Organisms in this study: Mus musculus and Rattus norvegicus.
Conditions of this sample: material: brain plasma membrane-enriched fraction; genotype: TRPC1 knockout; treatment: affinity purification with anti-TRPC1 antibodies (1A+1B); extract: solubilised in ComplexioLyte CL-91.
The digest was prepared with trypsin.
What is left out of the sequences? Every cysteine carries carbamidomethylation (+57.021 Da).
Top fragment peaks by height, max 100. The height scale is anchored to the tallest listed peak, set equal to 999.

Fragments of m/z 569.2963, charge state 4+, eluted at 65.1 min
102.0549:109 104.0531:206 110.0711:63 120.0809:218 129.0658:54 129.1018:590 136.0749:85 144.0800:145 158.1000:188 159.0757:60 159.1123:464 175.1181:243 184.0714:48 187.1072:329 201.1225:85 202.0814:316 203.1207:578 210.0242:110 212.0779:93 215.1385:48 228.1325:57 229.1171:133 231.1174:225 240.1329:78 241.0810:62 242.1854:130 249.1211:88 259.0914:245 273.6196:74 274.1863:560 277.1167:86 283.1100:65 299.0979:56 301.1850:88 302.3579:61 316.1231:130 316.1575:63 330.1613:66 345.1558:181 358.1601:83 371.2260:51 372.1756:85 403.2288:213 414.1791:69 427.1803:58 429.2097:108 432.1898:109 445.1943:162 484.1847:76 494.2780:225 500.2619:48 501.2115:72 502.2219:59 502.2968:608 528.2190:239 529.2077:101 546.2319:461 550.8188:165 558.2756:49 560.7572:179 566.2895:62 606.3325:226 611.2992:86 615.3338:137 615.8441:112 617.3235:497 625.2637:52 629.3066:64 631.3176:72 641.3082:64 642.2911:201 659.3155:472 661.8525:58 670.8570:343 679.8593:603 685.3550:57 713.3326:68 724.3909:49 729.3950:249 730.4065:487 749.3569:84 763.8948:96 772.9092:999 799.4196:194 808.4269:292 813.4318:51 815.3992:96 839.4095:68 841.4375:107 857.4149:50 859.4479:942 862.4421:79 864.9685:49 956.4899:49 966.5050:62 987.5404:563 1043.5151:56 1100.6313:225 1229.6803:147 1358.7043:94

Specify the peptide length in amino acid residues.
20 amino acid residues.

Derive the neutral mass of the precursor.
2273.156 Da. Working: subtract the proton mass 1.00728 from the m/z, then multiply by 4.

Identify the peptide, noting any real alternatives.
MVNSNLASVEELKEIDVEVR
Match confidence: firm, 99%
Could also be: none

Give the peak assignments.
102.0549,immonium E
104.0531,immonium M
159.0757,int AS
159.1123,int SV-CO
175.1181,y1+
184.0714,int NS-H2O
187.1072,int SV
201.1225,int VE-CO
202.0814,int NS
203.1207,a2+
228.1325,int NL
229.1171,int VE
231.1174,b2+
241.0810,int EE-H2O
242.1854,int LK
259.0914,int EE
274.1863,y2+
316.1231,int NSN
345.1558,b3+
358.1601,int VEE
371.2260,int ELK
372.1756,int EEL
403.2288,y3+
414.1791,b4-H2O+
429.2097,int NSNL
432.1898,b4+
445.1943,int SVEE
494.2780,y8++
500.2619,int EELK
502.2968,y4+
528.2190,b5-H2O+
529.2077,b5-NH3+
546.2319,b5+
550.8188,y9++
606.3325,y10-H2O++
615.3338,y10++
615.8441,y10++ M+1
617.3235,y5+
631.3176,a6+
641.3082,b6-H2O+
642.2911,b6-NH3+
659.3155,b6+
670.8570,y11-H2O++
679.8593,y11++
713.3326,b7-NH3+
729.3950,y12++
730.4065,y6+
799.4196,y14-H2O++
808.4269,y14++
841.4375,y7-H2O+
859.4479,y7+
864.9685,y15++
987.5404,y8+
1100.6313,y9+
1229.6803,y10+
1358.7043,y11+

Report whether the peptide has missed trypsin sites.
1 missed: after K13.